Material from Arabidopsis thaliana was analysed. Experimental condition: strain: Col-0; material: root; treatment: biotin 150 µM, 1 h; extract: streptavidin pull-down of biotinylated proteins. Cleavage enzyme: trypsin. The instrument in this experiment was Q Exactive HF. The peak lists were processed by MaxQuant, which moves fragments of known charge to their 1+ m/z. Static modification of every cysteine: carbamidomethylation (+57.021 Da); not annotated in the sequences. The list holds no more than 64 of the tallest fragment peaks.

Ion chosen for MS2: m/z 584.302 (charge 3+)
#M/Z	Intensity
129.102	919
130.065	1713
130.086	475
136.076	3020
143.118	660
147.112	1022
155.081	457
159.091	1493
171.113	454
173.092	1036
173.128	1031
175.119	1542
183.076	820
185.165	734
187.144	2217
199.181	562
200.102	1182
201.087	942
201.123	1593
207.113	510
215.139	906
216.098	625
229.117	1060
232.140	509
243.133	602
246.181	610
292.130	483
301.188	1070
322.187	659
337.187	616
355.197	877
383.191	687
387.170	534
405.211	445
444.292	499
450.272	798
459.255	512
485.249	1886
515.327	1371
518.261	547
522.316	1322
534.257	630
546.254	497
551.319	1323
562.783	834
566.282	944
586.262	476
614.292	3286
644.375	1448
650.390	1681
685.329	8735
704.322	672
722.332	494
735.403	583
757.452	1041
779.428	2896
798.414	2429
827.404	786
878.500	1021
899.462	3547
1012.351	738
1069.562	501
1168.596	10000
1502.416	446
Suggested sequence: AQWAEWTVEVTGFVK (0.90)
Measured neutral mass: 1749.884 Da; Residues the ladder does not order: A1-Q2, W3-E5, W6-T7, G12-F13
Assigned peaks: 129.102 y_1-H2O, 130.086 y_1-NH3, 147.112 y_1, 159.091 imm W, 183.076 b_2-NH3, 200.102 b_2, 246.181 y_2, 450.272 y_4, 551.319 y_5, 586.262 b_5, 650.390 y_6, 779.428 y_7, 878.500 y_8